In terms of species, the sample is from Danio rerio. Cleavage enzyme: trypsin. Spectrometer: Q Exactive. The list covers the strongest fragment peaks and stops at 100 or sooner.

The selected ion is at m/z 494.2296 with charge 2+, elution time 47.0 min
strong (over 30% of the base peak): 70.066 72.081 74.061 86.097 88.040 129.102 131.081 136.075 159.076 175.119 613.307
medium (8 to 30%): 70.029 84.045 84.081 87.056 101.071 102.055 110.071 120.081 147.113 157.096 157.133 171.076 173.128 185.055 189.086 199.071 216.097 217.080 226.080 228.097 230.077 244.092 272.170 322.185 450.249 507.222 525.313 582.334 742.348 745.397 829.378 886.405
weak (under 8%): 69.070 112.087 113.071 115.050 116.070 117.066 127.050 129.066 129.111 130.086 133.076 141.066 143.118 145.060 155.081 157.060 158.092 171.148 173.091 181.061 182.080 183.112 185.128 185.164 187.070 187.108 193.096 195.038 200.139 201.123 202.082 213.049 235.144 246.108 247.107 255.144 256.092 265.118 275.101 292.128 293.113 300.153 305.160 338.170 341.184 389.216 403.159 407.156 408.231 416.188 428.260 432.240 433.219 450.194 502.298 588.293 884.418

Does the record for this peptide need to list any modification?
No, there is none to report.

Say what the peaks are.
- 175.119: y1 +R
- 322.185: y2 +F
- 450.249: y3 +Q
- 613.307: y4 +Y
- 742.348: y5 +E
- 829.378: y6 +S
- 886.405: y7 +G
- 159.076: b2 +TG
- 246.108: b3 +S
- 158.092: y1-NH3
- 305.160: y2-NH3
- 433.219: y3-NH3
- 141.066: b2-H2O
- 228.097: b3-H2O
- 74.061: a1
- 131.081: a2
- 84.045: imm. E-H2O
- 101.071: imm. Q
- 102.055: imm. E
- 112.087: imm. R-NH3
- 120.081: imm. F
- 136.075: imm. Y

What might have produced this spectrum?
TGSEYQFR - 0.99